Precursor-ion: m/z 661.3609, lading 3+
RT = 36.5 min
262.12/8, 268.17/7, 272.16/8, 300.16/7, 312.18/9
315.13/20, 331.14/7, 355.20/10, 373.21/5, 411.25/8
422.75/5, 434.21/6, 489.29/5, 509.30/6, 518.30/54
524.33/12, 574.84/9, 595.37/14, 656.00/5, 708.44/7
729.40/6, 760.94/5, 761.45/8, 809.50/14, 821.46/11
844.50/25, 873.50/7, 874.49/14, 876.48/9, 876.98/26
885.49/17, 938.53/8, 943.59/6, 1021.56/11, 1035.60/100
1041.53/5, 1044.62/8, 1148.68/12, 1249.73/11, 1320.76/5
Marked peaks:
  312.18 y2 +HR
  411.25 y3 +V
  524.33 y4 +L
  595.37 y5 +A
  708.44 y6 +L
  809.50 y7 +T
  1035.60 y9 +PE
  518.30 y9++
  1148.68 y10 +L
  574.84 y10++
  1249.73 y11 +T
  1320.76 y12 +A
  760.94 y14++ +SL
  315.13 b3 +AEN
  509.30 y9-H2O++
  262.12 int(NF)
  272.16 int(SLA)
  373.21 int(SLAT)
  761.45 y14++ isotope
First choice: AENFSLATLPETLALVHR (prob. 0.99)
Molecular formula: C89H144N24O27 | Mass error: -1.2 ppm | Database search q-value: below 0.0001 | Source protein: Peptidase, U32 family (MXAN_5839, Q1D047) | Residues: 43-60 | Protein's organism: Myxococcus xanthus | Measured neutral mass: 1981.061 Da | Order taken from the database: A1-N3, S5-L6, P10-E11, H17-R18

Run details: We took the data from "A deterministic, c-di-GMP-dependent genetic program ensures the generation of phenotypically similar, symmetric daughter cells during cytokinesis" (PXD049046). Sample origin: Myxococcus xanthus. Peptides were produced with trypsin as the protease. These are HCD spectra acquired on Orbitrap Exploris 480.